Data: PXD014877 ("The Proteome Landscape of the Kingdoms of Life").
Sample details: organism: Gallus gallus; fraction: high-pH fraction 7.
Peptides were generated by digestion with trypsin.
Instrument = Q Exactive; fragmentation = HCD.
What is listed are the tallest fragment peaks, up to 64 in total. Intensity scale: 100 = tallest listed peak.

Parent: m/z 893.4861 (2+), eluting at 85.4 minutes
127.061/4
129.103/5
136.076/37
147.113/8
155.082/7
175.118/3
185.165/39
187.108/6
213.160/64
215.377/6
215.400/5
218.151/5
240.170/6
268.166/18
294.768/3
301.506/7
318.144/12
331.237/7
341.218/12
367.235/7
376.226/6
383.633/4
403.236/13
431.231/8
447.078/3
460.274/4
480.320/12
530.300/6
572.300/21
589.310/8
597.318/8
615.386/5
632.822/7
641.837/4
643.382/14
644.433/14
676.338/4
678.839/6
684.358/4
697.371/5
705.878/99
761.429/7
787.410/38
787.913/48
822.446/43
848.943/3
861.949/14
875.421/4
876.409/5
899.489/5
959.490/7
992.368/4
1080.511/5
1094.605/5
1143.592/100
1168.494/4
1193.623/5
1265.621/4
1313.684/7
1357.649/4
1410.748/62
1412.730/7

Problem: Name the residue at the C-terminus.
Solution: Lysine (K)

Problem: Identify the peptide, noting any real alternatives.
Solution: {"VIYPGLPSHPQHELAK": "99%"}

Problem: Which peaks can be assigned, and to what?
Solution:
129.103	y1-H2O
136.076	Y immonium
147.113	y1
155.082	int. PG
185.165	a2
213.160	b2
218.151	y2
268.166	int. PGL
318.144	int. YPG
331.237	y3
376.226	b3
431.231	int. IYPG
460.274	y4
530.300	b5
572.300	y10^2+
589.310	int. PGLPSH
615.386	a6
643.382	b6
676.338	int. PQHELA
697.371	y13-NH3^2+
705.878	y13^2+
787.410	y14^2+
787.913	y14^2+ isotope
822.446	y7
1143.592	y10
1313.684	y12
1410.748	y13

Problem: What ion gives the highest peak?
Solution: Ion y10 is the peak at m/z 1143.592: the last 10 residues (PSHPQHELAK), charge 1+.